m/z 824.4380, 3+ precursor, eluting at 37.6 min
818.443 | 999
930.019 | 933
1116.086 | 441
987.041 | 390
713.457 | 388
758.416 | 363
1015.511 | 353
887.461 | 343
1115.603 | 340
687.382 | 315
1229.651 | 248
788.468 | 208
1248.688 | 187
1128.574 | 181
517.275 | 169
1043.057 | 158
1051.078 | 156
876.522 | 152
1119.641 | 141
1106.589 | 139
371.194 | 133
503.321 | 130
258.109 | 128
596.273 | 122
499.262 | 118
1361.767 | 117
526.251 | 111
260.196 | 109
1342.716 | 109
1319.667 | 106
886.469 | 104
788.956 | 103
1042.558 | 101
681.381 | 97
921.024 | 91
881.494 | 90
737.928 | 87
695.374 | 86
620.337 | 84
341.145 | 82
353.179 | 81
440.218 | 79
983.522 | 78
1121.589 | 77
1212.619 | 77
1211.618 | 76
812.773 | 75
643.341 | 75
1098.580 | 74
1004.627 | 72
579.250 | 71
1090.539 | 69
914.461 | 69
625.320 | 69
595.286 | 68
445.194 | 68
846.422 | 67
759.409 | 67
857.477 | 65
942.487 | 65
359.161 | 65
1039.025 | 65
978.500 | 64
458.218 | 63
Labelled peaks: 260.196 is y2, 503.321 is y5, 713.457 is y7, 876.522 is y8, 1004.627 is y9, 1119.641 is y10, 1248.688 is y11, 1361.767 is y12, 681.381 is y12^2, 737.928 is y13^2, 788.468 is y14^2, 881.494 is y15^2, 930.019 is y16^2, 987.041 is y17^2, 1051.078 is y18^2, 1115.603 is y19^2, 371.194 is b3, 1106.589 is b19^2, 921.024 is y16-H2O^2, 1042.558 is y18-NH3^2, 353.179 is b3-H2O, 595.286 is b5-H2O, 596.273 is b5-NH3, 818.443 is precursor-H2O^3, 258.109 is int(EQ), 1043.057 is y18-NH3^2 M+1
What it could be:
  QIEQNPWTLLEDKYPIGSVIK [highly likely]
Chemical formula: C114H179N27O34
Mass error: -7.5 ppm
Matched intensity: 54%
Bond coverage: 15 of 20
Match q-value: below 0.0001
Source protein: Small ribosomal subunit protein bS1 (rpsA, Q1D5U8)
Protein positions: 364-384
Order taken from the database: Q1-I2, P15-I16, G17-V19, I20-K21
Another precursor seems to contribute: VEESVVNQGWITLQEAGINLDR [z=3] - 445.194 is b4, 517.275 is y4, 687.382 is y6, 758.416 is y7, 887.461 is y8, 1229.651 is y11

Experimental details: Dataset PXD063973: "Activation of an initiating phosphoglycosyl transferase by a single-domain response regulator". Taxon: Myxococcus xanthus DK 1622. The study asks how the phosphorylated single-domain response regulator EpsW activates exopolysaccharide biosynthesis in Myxococcus xanthus. It compares whole-cell proteomes of an epsW deletion mutant and wild type, and uses MiniTurbo proximity labelling (mTurbo-EpsW versus an sfGFP-mTurbo control) in wild type, difE and difD difG mutant backgrounds to find EpsW interaction partners. Conditions of this sample: strain: DK1622 background; material: cells. Protease used: trypsin. Data were collected with HCD fragmentation on Orbitrap Exploris 480.